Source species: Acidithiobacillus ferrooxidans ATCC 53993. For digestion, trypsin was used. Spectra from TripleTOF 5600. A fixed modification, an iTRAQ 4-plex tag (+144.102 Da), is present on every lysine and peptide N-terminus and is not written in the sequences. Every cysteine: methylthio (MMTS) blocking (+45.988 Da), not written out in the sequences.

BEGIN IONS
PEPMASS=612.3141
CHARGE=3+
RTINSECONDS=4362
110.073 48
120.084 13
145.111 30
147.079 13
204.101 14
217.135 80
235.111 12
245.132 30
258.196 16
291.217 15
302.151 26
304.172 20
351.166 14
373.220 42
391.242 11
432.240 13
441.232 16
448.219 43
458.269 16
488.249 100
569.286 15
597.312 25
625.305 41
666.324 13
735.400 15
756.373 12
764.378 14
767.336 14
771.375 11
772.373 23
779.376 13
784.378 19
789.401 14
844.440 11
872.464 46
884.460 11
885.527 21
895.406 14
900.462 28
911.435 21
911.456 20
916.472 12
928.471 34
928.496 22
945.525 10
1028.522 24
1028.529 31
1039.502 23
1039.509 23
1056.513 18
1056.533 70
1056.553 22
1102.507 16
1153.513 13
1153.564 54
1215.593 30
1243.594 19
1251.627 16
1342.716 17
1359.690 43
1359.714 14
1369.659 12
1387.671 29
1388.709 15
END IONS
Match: IDDHFRQPPHPFGQ - 0.90
PTMs: only the fixed ones | Formula: C81[13C]3H119N24[15N]O22 | Calculated mass: 1833.9033 Da | Share of listed intensity explained: 40% | Backbone bonds with an ion: 11 of 13 | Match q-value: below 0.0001 | From protein: Uncharacterized protein (DN052_00195, A0A2W1K4G9) | Residues: 52-65 | Protein's organism: Acidithiobacillus ferrooxidans | Neutral mass: 1833.920 Da
Fragment annotation: b3+ = 488.249, b7+ = 1056.533, imm. H = 110.073, y4+ = 448.219, b2+ = 373.220, b4+ = 625.305, b6+ = 928.471, b10+ = 1387.671, internal PFG = 302.151, a4+ = 597.312, b7-NH3+ = 1039.509, b5+ = 772.373, b6-NH3+ = 911.456, b1+ = 258.196, internal HFR = 441.232, y3+ = 351.166, y2+ = 204.101, y1+ = 147.079, y7+ = 779.376